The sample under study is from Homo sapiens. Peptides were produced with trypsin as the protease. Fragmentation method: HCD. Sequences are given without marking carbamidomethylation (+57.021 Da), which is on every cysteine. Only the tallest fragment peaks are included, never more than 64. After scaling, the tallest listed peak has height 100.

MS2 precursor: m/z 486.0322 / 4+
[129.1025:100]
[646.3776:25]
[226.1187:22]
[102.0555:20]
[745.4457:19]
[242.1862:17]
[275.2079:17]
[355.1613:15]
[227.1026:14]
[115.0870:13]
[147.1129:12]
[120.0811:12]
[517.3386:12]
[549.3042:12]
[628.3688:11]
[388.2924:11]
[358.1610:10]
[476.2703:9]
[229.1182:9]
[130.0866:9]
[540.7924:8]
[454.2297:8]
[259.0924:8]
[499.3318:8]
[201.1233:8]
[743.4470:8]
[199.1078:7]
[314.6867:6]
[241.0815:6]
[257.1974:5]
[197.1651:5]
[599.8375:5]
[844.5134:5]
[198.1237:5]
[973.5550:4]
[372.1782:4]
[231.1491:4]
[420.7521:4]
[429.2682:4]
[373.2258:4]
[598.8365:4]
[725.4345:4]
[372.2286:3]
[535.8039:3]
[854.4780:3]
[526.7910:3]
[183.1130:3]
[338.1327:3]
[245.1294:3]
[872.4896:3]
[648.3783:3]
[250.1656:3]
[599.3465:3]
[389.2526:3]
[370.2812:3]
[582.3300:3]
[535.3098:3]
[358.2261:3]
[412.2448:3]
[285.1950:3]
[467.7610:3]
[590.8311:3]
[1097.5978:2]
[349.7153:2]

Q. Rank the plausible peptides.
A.
1. KLKFPEPQEVVEELKK, 0.99

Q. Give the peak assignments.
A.
147.1129: y1 +K
275.2079: y2 +K
388.2924: y3 +L
517.3386: y4 +E
646.3776: y5 +E
745.4457: y6 +V
373.2258: y6²⁺
844.5134: y7 +V
973.5550: y8 +E
599.8375: y10²⁺ +PQ
242.1862: b2 +KL
370.2812: b3 +K
743.4470: b6 +FPE
372.2286: b6²⁺
420.7521: b7²⁺ +P
1097.5978: b9 +QE
549.3042: b9²⁺
598.8365: b10²⁺ +V
648.3783: b11²⁺ +V
129.1025: y1-H2O
130.0866: y1-NH3
257.1974: y2-H2O
250.1656: y4-H2O²⁺
628.3688: y5-H2O
314.6867: y5-H2O²⁺
590.8311: y10-H2O²⁺
725.4345: b6-H2O
476.2703: b8-NH3²⁺
540.7924: b9-NH3²⁺
198.1237: int(PQ-CO)
199.1078: int(PE-CO)
201.1233: int(EV-CO)
226.1187: int(PQ)
227.1026: int(PE)
229.1182: int(EV)
241.0815: int(EE-H2O)
245.1294: int(FP)
259.0924: int(EE)
355.1613: int(EPQ)
358.1610: int(VEE)
372.1782: int(EEL)
389.2526: int(LKF)
454.2297: int(PQEV)
102.0555: immonium E
120.0811: immonium F

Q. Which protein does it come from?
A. Selenoprotein H (SELENOH, Q8IZQ5), residues 104 to 119.

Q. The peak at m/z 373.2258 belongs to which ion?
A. m/z 373.2258 is identified as y6²⁺, representing the last 6 residues (VEELKK), charge 2+.

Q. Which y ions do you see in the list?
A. y1, y2, y3, y4, y5, y6, y7, y8 and y10.